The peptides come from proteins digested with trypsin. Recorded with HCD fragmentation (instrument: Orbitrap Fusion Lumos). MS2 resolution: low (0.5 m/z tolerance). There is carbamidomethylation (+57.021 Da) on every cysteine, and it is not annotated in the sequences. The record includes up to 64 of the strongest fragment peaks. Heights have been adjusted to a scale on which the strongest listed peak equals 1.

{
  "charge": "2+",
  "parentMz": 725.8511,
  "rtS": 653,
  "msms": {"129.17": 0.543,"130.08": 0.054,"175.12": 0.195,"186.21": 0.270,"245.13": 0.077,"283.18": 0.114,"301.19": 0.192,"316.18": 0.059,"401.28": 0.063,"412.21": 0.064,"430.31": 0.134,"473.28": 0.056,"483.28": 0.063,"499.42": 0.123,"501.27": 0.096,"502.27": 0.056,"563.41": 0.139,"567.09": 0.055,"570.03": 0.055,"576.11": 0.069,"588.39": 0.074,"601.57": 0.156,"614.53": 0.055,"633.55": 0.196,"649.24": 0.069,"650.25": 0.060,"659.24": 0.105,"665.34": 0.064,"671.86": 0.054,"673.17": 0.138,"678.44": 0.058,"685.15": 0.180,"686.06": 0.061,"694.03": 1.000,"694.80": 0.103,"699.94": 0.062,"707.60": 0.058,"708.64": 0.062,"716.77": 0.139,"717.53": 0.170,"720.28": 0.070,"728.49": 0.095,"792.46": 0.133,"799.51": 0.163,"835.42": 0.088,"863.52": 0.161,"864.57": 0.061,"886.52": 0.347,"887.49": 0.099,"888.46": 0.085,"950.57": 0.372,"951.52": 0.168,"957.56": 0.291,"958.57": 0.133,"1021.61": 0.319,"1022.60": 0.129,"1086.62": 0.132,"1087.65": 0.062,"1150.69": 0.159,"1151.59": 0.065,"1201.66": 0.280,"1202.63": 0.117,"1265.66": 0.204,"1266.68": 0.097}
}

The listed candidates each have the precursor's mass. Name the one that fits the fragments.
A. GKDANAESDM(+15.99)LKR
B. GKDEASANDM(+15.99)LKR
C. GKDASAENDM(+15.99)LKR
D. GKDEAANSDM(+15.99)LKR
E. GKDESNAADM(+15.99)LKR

Chosen: B (GKDEASANDM(+15.99)LKR).

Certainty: very strong
Peak annotations:
175.12	y1
186.21	b2
283.18	b3-H2O
301.19	b3
412.21	b4-H2O
430.31	b4
473.28	a5
483.28	b5-H2O
501.27	b5
563.41	y4
576.11	y10^2
588.39	b6
633.55	y11^2
659.24	b7
678.44	y5
716.77	prec-H2O^2
792.46	y6
863.52	y7
864.57	y7 13C
888.46	b9
950.57	y8
951.52	y8 13C
1021.61	y9
1022.60	y9 13C
1150.69	y10
1151.59	y10 13C
1265.66	y11
1266.68	y11 13C